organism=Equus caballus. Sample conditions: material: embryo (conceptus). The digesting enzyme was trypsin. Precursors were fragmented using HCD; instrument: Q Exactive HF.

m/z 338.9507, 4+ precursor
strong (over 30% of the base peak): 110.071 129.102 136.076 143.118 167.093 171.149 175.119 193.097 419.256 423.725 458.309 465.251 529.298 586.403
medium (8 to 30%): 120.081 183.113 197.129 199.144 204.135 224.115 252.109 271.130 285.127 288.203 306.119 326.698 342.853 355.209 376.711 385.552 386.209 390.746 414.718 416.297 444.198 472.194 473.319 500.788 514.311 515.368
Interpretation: VVPGYGH(+57.02)AVLRK
Confidence in the match: 0.90
Mods: carbamidomethylation on H7 | Theoretical neutral mass: 1351.7725 Da | Precursor mass error: +0.9 ppm | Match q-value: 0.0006 | Stretches of unproven order: L10-K12
Annotated peaks: 416.297 y3+ | 515.368 y4+ | 586.403 y5+ | 390.746 y6++ | 419.256 y7++ | 500.788 y8++ | 529.298 y9++ | 385.552 y10+++ | 199.144 b2+ | 129.102 y1-H2O+ | 171.149 a2+ | 472.194 int(GYGH(+57.02)) | 110.071 immonium H | 136.076 immonium Y